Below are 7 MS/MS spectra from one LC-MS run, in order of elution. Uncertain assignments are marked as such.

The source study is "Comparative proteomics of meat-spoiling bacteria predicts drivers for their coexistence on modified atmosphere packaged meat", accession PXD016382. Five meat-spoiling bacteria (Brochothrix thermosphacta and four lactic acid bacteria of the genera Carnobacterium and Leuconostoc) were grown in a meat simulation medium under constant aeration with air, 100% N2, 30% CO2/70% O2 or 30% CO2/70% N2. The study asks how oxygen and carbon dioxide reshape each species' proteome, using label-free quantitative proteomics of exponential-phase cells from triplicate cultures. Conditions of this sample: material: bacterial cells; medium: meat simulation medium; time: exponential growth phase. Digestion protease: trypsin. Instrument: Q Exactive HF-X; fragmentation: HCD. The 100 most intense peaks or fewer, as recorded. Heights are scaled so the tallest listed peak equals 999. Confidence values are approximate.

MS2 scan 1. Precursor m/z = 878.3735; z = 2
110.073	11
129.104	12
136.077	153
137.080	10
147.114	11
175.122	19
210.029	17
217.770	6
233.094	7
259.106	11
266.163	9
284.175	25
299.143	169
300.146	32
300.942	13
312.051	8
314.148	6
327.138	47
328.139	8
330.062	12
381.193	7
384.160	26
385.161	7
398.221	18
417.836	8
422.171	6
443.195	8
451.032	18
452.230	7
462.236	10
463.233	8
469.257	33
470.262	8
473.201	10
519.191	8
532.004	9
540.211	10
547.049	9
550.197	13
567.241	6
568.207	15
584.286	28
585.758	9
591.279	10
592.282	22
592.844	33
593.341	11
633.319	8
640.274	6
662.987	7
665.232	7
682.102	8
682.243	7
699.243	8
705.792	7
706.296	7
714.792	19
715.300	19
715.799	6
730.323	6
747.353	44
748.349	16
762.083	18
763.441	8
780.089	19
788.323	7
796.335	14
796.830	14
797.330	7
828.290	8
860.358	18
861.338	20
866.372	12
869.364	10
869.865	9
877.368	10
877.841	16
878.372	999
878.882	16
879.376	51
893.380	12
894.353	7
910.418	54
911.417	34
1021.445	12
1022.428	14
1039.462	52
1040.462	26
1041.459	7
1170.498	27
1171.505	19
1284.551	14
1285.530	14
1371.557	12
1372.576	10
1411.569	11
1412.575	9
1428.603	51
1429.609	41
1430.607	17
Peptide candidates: {"YYGSNMEYYDANHK as its M+1 isotope": "99%"}
Calculated mass: 1753.7042 Da
Protein: Enterotoxin (KII88_03905, A0AB35FYU5)
Measured neutral mass: 1754.732 Da (M+1 peak)
Fragment annotation:
110.073	immonium H
129.104	y1-H2O
136.077	immonium Y
137.080	immonium Y M+1
147.114	y1
259.106	internal GSN
266.163	y2-H2O
284.175	y2
299.143	a2
300.146	a2 M+1
327.138	b2
328.139	b2 M+1
381.193	y3-NH3
384.160	b3
385.161	b3 M+1
398.221	y3
422.171	internal YGSN
452.230	y4-NH3
469.257	y4
470.262	y4 M+1
568.207	b5-NH3
584.286	y5
585.758	y9++
699.243	b6-NH3
705.792	y12-H2O++
706.296	y12-H2O++ M+1
714.792	y12++
715.300	y12++ M+1
715.799	y12++ M+2
730.323	y6-NH3
747.353	y6
748.349	y6 M+1
796.335	y13++
796.830	y13++ M+1
797.330	y13++ M+2
828.290	b7-NH3
869.364	prec-NH3++
869.865	prec-NH3++ M+1
893.380	y7-NH3
910.418	y7
911.417	y7 M+1
1021.445	y8-H2O
1022.428	y8-NH3
1039.462	y8
1040.462	y8 M+1
1041.459	y8 M+2
1170.498	y9
1171.505	y9 M+1
1284.551	y10
1371.557	y11
1411.569	y12-NH3
1412.575	y12-NH3 M+1
1428.603	y12
1429.609	y12 M+1
1430.607	y12 M+2

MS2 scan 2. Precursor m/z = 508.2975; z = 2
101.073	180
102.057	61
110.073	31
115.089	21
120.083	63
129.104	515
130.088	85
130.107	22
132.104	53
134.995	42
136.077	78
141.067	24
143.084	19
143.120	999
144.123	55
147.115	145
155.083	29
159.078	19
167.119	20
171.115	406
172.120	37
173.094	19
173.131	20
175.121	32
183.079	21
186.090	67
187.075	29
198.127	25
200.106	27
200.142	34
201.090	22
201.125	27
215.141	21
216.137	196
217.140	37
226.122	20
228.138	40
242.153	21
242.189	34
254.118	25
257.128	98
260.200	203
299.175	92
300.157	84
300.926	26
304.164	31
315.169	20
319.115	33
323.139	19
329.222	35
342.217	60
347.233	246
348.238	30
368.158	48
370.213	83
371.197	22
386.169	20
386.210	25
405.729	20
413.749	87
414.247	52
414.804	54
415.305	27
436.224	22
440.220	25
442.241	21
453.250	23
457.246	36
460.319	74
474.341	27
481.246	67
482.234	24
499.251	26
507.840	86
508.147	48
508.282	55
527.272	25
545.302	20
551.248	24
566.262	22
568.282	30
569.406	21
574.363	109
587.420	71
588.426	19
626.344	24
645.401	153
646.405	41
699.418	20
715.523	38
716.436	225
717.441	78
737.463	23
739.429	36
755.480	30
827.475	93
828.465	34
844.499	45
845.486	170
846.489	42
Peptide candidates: {"GLQ[+0.9840]AANISKL": "95%"}
Calculated mass: 1014.5710 Da
Protein: Cold-shock protein (KII88_07250, A0AB35G037)
Measured neutral mass: 1014.580 Da
Fragment annotation:
115.089	internal AA-CO
132.104	y1
143.084	internal AA
143.120	a2
144.123	a2 M+1
171.115	b2
172.120	b2 M+1
173.094	internal Q[+0.9840]A-CO
173.131	internal IS-CO
186.090	internal AN
198.127	internal SK-H2O
200.142	internal NI-CO
201.090	internal Q[+0.9840]A
201.125	internal IS
216.137	internal SK
217.140	internal SK M+1
228.138	internal NI
242.189	y2-H2O
257.128	internal AAN
260.200	y2
299.175	internal ANI
300.157	b3
315.169	internal NIS
329.222	y3-H2O
347.233	y3
348.238	y3 M+1
370.213	internal AANI
371.197	b4
386.169	internal Q[+0.9840]AAN
386.210	internal ANIS
460.319	y4
574.363	y5
645.401	y6
646.405	y6 M+1
699.418	y7-NH3
716.436	y7
717.441	y7 M+1
827.475	y8-H2O
845.486	y8
846.489	y8 M+1

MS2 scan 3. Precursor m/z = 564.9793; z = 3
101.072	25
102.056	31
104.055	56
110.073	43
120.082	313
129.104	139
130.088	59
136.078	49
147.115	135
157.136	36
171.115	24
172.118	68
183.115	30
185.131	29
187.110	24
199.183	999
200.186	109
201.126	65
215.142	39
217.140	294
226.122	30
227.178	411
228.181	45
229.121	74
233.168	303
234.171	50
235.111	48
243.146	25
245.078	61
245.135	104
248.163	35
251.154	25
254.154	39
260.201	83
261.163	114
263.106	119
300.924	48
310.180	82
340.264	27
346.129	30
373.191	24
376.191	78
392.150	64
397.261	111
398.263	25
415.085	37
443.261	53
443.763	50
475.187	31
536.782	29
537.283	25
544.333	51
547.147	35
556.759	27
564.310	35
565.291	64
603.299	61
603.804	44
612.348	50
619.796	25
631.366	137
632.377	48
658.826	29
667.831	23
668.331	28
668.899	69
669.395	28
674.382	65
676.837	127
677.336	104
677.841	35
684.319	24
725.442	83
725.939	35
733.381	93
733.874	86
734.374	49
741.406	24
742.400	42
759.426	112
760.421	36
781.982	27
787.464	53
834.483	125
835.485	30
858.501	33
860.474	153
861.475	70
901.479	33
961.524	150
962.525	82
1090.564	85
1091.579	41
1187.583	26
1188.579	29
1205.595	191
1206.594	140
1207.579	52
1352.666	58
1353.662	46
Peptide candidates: {"LIIFDETTQSFHLK as its M+1 isotope": "99%"}
Calculated mass: 1690.8930 Da
Protein: Alpha-galactosidase (KII88_02205, A0AB35FY71)
Measured neutral mass: 1691.916 Da (M+1 peak)
Fragment annotation:
101.072	immonium Q
102.056	immonium E
110.073	immonium H
120.082	immonium F
129.104	y1-H2O
130.088	y1-NH3
147.115	y1
199.183	a2
200.186	a2 M+1
227.178	b2
228.181	b2 M+1
233.168	internal IF-CO
234.171	internal IF-CO M+1
235.111	internal SF
245.078	internal DE
251.154	internal HL
260.201	y2
261.163	internal IF
263.106	internal FD
340.264	b3
346.129	internal DET
376.191	internal IFD
392.150	internal FDE
397.261	y3
398.263	y3 M+1
536.782	y9-H2O++
537.283	y9-H2O++ M+1
544.333	y4
603.299	y10++
603.804	y10++ M+1
631.366	y5
667.831	y11-H2O++
668.331	y11-H2O++ M+1
676.837	y11++
677.336	y11++ M+1
677.841	y11++ M+2
733.381	y12++
742.400	y6-NH3
759.426	y6
860.474	y7
861.475	y7 M+1
961.524	y8
962.525	y8 M+1
1090.564	y9
1187.583	y10-H2O
1188.579	y10-NH3
1205.595	y10
1206.594	y10 M+1
1352.666	y11
1353.662	y11 M+1

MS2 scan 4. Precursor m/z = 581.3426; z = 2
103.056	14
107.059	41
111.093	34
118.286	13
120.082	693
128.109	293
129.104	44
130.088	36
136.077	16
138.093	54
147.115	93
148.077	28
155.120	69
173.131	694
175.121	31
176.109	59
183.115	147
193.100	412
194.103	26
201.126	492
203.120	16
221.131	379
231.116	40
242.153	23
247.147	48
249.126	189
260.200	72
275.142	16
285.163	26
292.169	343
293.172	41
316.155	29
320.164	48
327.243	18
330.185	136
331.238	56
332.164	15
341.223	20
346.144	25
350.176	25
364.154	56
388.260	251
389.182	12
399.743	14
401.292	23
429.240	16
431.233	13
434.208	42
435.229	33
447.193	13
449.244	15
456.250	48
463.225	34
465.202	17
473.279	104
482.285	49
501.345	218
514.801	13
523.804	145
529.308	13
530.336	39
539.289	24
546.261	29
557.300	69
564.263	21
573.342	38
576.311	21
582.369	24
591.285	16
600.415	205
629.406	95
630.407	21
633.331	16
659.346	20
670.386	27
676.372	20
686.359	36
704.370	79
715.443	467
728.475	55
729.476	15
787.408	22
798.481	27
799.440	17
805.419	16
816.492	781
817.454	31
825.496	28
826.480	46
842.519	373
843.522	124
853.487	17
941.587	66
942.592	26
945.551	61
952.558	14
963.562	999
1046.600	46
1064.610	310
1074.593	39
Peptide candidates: {"[+57.0215]-YVNVVELLR": "70%"}
Measured neutral mass: 1160.671 Da
Fragment annotation:
136.077	immonium Y
175.121	y1
193.100	a1
194.103	a1 M+1
292.169	a2
293.172	a2 M+1
320.164	b2
401.292	y3
434.208	b3
530.336	y4
629.406	y5
630.407	y5 M+1
728.475	y6
729.476	y6 M+1
825.496	y7-NH3
842.519	y7
843.522	y7 M+1
941.587	y8
942.592	y8 M+1

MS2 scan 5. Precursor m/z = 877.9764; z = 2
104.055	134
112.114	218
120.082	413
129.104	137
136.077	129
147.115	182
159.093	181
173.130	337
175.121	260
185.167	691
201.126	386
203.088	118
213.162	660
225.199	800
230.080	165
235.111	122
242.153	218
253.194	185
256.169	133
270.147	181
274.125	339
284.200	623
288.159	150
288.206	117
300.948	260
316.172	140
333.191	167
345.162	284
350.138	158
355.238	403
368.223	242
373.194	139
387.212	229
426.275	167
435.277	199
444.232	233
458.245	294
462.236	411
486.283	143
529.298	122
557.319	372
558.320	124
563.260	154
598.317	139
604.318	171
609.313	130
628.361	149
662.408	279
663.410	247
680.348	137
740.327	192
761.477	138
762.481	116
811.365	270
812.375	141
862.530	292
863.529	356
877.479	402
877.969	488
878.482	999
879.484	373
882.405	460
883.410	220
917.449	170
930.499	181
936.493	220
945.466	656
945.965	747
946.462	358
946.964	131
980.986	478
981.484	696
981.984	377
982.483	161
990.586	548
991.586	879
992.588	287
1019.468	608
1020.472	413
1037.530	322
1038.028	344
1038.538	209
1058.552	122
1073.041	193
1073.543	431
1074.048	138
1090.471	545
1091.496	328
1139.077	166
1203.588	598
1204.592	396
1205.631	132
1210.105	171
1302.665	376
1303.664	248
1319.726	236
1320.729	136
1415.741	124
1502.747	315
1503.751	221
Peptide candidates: {"[+26.0157]-LIDTEVQHLAFWEK": "85%"}
Calculated mass: 1753.9039 Da
Protein: VOC family protein (KII88_01870, A0AB35FXA3)
Measured neutral mass: 1753.938 Da
Fragment annotation:
112.114	a1
120.082	immonium F
129.104	y1-H2O
147.115	y1
159.093	immonium W
225.199	a2
253.194	b2
368.223	b3
444.232	y3-H2O
462.236	y3
529.298	b9-H2O++
598.317	b5
609.313	y4
680.348	y5
877.969	prec++
930.499	y7
945.466	b8-NH3
946.462	b8-NH3 M+1
1058.552	y8
1502.747	y12
1503.751	y12 M+1

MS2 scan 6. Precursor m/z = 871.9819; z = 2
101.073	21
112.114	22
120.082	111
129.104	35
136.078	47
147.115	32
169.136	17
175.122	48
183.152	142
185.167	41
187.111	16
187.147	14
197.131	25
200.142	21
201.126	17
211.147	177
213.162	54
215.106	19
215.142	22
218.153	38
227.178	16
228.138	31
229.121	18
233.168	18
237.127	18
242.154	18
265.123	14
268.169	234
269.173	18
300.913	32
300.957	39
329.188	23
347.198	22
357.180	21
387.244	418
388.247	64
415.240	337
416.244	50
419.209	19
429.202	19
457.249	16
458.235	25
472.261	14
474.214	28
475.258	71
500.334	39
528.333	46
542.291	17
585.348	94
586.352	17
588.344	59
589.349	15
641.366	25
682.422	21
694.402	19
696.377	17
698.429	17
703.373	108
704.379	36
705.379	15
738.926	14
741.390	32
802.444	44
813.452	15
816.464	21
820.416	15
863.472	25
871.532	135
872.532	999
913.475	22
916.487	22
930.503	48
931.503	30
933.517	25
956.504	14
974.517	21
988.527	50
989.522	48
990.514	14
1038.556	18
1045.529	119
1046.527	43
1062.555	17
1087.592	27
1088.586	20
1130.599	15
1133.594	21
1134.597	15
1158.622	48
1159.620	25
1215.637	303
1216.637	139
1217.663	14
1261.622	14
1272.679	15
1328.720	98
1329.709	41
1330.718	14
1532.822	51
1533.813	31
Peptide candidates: {"[+26.0157]-LAGFIGLDQVDIQEAK": "90%"}
Calculated mass: 1741.9251 Da
Measured neutral mass: 1741.949 Da
Fragment annotation:
101.073	immonium Q
112.114	a1
120.082	immonium F
129.104	y1-H2O
147.115	y1
183.152	a2
187.111	internal VD-CO
200.142	y2-H2O
201.126	y2-NH3
211.147	b2
215.106	internal VD
218.153	y2
228.138	internal QV
229.121	internal LD
242.154	internal IQ
268.169	b3
269.173	b3 M+1
329.188	y3-H2O
347.198	y3
357.180	internal LDQ
387.244	a4
388.247	a4 M+1
415.240	b4
416.244	b4 M+1
457.249	y4-H2O
458.235	y4-NH3
475.258	y4
585.348	b6
586.352	b6 M+1
588.344	y5
589.349	y5 M+1
698.429	b7
703.373	y6
704.379	y6 M+1
705.379	y6 M+2
802.444	y7
863.472	prec-NH3++
913.475	y8-NH3
930.503	y8
931.503	y8 M+1
1045.529	y9
1046.527	y9 M+1
1158.622	y10
1159.620	y10 M+1
1215.637	y11
1216.637	y11 M+1
1328.720	y12
1532.822	y14
1533.813	y14 M+1

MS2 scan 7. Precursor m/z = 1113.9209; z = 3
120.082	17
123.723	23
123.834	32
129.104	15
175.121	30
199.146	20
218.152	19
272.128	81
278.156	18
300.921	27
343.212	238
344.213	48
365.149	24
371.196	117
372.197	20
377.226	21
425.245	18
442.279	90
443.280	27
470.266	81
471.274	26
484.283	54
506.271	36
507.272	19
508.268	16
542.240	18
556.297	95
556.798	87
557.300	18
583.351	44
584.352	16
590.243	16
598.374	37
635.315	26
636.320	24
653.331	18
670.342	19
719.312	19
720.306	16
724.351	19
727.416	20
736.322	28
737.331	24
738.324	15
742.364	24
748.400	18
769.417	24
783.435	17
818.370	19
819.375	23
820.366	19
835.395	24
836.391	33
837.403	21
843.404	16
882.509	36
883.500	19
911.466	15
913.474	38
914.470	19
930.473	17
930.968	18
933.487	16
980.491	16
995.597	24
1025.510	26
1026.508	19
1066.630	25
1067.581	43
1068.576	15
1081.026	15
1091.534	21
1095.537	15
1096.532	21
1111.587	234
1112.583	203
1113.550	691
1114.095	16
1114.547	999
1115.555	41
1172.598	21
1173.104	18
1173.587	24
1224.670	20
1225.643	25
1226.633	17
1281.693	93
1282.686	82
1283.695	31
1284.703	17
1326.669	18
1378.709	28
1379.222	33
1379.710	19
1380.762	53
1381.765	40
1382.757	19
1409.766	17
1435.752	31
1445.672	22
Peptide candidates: {"VGDVVIGELLAIDNDNQAVVGLPTGEEGVVPAR with an aluminium ion in place of three protons (+23.958 Da); the site is not settled": "90%"}
Protein: 30S ribosomal protein S1 (rpsA, A0AB35G0T7)
Measured neutral mass: 3338.741 Da
Fragment annotation:
129.104	a2
175.121	y1
199.146	internal VV
272.128	b3
343.212	y3
344.213	y3 M+1
371.196	b4
372.197	b4 M+1
442.279	y4
443.280	y4 M+1
470.266	b5
556.297	y11++
556.798	y11++ M+1
557.300	y11++ M+2
583.351	b6
584.352	b6 M+1
598.374	y6
727.416	y7
769.417	b8
882.509	b9
913.474	y9
914.470	y9 M+1
995.597	b10
1066.630	b11
1081.026	y21++
1111.587	y11
1112.583	y11 M+1
1224.670	y12
1281.693	y13
1282.686	y13 M+1
1283.695	y13 M+2
1284.703	y13 M+3
1380.762	y14
1381.765	y14 M+1
1382.757	y14 M+2
1435.752	y28++